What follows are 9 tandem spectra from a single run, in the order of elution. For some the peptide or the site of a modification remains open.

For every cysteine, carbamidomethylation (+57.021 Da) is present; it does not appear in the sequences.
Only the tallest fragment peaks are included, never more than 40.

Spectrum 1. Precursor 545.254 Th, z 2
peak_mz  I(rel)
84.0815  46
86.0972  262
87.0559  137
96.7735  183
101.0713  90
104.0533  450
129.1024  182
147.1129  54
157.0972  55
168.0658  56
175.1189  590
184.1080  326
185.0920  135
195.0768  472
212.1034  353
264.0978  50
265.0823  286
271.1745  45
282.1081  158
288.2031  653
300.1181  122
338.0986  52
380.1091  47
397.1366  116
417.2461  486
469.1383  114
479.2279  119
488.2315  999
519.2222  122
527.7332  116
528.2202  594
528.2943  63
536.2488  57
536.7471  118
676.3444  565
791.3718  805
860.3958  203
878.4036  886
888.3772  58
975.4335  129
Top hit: no reliable match

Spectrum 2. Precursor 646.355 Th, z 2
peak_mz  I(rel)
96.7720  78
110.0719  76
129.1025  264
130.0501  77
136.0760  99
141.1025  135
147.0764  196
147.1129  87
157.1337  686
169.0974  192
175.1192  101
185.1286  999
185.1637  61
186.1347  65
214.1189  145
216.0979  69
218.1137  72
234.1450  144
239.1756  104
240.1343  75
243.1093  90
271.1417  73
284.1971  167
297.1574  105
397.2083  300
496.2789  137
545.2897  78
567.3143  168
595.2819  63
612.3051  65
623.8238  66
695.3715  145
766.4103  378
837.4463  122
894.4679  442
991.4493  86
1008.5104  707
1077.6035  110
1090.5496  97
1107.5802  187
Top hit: unknown

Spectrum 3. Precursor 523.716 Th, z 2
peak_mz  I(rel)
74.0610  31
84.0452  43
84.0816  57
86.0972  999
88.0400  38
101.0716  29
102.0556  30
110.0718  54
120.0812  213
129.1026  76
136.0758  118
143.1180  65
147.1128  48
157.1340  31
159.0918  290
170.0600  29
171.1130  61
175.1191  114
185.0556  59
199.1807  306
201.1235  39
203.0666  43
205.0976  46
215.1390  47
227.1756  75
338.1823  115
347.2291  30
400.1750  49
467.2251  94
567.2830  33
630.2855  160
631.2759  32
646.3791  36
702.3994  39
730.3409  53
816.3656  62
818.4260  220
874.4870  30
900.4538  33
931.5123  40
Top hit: DDWYEYR, 90%
Modifications: none | Theoretical neutral mass: 1045.4141 Da | Cleavages seen: 5 of 6 | Stretches of unproven order: none
What each peak is: 84.0452 -> immonium E-H2O, 88.0400 -> a1, 102.0556 -> immonium E, 136.0758 -> immonium Y, 159.0918 -> immonium W, 175.1191 -> y1, 203.0666 -> a2, 338.1823 -> y2, 400.1750 -> y5-NH3²⁺, 467.2251 -> y3, 630.2855 -> y4, 816.3656 -> y5

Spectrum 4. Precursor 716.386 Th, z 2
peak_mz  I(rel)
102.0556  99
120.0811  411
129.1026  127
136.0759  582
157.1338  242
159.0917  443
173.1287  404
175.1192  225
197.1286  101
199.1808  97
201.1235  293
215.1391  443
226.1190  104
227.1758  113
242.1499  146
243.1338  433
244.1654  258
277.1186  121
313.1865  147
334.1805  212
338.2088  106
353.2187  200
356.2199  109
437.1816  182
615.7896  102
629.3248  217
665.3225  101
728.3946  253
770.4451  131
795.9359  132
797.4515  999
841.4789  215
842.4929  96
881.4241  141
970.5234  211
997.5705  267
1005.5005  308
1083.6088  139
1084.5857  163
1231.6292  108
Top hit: none found

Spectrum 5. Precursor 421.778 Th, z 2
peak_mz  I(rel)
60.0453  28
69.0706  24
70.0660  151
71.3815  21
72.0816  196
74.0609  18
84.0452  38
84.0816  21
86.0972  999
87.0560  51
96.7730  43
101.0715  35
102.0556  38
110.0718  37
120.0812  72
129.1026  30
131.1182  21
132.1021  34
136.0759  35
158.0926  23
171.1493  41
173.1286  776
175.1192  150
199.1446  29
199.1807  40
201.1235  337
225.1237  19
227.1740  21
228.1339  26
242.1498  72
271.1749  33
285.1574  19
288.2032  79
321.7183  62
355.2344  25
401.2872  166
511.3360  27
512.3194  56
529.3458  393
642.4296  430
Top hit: SLLIQLR, 35% / SLLQILR, 20%
Two adjacent residues could be the other way round.
What each peak is for the leading candidate: 60.0453 -> a1, 84.0452 -> immonium Q-NH3, 86.0972 -> immonium L/I, 101.0715 -> immonium Q, 158.0926 -> y1-NH3, 173.1286 -> a2, 175.1192 -> y1, 199.1807 -> internal-LL-CO, 201.1235 -> b2, 227.1740 -> internal-LL, 242.1498 -> internal-IQ, 271.1749 -> y2-NH3, 288.2032 -> y2, 321.7183 -> y5²⁺, 355.2344 -> internal-LIQ, 511.3360 -> y4-H2O, 512.3194 -> y4-NH3, 529.3458 -> y4, 642.4296 -> y5

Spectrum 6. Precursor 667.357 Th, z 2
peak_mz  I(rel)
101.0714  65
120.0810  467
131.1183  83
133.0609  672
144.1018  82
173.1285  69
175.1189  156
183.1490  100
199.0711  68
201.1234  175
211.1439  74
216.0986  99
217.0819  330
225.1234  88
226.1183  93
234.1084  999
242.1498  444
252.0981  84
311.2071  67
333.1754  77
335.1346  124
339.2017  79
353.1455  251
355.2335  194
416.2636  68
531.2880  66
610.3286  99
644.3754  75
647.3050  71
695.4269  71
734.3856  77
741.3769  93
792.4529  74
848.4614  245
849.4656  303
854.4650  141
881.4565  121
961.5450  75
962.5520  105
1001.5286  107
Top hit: unassigned

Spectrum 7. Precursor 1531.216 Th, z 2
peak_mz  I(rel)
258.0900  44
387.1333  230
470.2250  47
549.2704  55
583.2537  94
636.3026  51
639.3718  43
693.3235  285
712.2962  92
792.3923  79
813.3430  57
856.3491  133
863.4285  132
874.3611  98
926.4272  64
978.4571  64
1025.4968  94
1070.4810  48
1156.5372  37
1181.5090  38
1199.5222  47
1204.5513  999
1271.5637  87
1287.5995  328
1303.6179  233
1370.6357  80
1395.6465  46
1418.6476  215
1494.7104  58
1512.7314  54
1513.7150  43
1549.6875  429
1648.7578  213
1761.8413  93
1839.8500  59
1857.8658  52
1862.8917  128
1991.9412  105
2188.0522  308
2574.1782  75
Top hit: TIDGTPCEPVETLVMDVP[+15.9949]EEAVGGCIEK, 90%
Modifications: oxidation on P18 | Theoretical neutral mass: 3060.3978 Da | Cleavages seen: 11 of 27 | Stretches of unproven order: T1-T5, P6-E8, P9-V10, P18-G24, C25-K28
What each peak is: 258.0900 -> internal-PC, 387.1333 -> internal-PCE, 470.2250 -> b5-H2O, 549.2704 -> y4, 583.2537 -> internal-PCEPV, 639.3718 -> internal-PVETLV, 712.2962 -> internal-PCEPVE, 856.3491 -> b8-H2O, 874.3611 -> b8, 1070.4810 -> b10, 1181.5090 -> b11-H2O, 1199.5222 -> b11, 1204.5513 -> y11, 1287.5995 -> y23²⁺, 1303.6179 -> y12, 1395.6465 -> b13-H2O, 1418.6476 -> y13, 1494.7104 -> b14-H2O, 1512.7314 -> b14, 1549.6875 -> y14, 1648.7578 -> y15, 1761.8413 -> y16, 1839.8500 -> b17-H2O, 1857.8658 -> b17, 1862.8917 -> y17, 1991.9412 -> y18, 2188.0522 -> y20, 2574.1782 -> y23

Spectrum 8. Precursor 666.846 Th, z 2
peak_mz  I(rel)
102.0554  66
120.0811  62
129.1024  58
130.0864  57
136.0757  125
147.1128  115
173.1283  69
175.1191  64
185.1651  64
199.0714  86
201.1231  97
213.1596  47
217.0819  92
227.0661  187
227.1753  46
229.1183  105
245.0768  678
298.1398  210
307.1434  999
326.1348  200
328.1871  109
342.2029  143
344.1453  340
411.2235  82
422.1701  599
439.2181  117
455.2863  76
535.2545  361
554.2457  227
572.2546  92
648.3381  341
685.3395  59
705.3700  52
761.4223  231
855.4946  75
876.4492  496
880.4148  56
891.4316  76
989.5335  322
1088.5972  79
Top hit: no peptide assigned

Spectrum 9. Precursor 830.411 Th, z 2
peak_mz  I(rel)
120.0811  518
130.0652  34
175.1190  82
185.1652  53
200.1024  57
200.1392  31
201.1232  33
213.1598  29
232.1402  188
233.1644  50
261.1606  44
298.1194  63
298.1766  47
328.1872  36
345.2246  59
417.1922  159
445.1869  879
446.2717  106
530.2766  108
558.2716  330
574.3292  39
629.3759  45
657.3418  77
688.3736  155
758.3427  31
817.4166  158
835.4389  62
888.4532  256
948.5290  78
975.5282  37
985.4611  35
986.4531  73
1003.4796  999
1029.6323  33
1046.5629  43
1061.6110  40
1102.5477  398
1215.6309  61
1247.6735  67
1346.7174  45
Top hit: [-17.0265]-QWFLVDAENQTLGR, 99%
Modifications: cyclisation to pyroglutamate on the N-terminus | Theoretical neutral mass: 1658.8053 Da | Cleavages seen: 12 of 13 | Stretches of unproven order: Q1-W2
What each peak is: 120.0811 -> immonium F, 175.1190 -> y1, 185.1652 -> internal-LV-CO, 213.1598 -> internal-LV, 232.1402 -> y2, 233.1644 -> internal-FL-CO, 261.1606 -> internal-FL, 298.1194 -> b2, 328.1872 -> internal-LVD, 345.2246 -> y3, 417.1922 -> a3, 445.1869 -> b3, 446.2717 -> y4, 530.2766 -> a4, 558.2716 -> b4, 574.3292 -> y5, 657.3418 -> b5, 688.3736 -> y6, 817.4166 -> y7, 888.4532 -> y8, 985.4611 -> y9-H2O, 986.4531 -> y9-NH3, 1003.4796 -> y9, 1102.5477 -> y10, 1215.6309 -> y11

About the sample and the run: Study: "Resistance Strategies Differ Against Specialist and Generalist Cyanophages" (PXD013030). The study examines how naturally resistant marine Synechococcus cyanobacteria resist infection by specialist and generalist cyanophages, and whether resistance acts outside the cell (blocking entry) or inside it (arrest during infection). Proteomics was run on cyanobacterial cultures infected with cyanophages, plus an uninfected culture. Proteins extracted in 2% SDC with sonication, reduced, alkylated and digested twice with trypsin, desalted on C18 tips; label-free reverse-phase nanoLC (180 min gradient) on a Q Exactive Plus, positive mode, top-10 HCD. The protease here was trypsin. Fragmentation = HCD.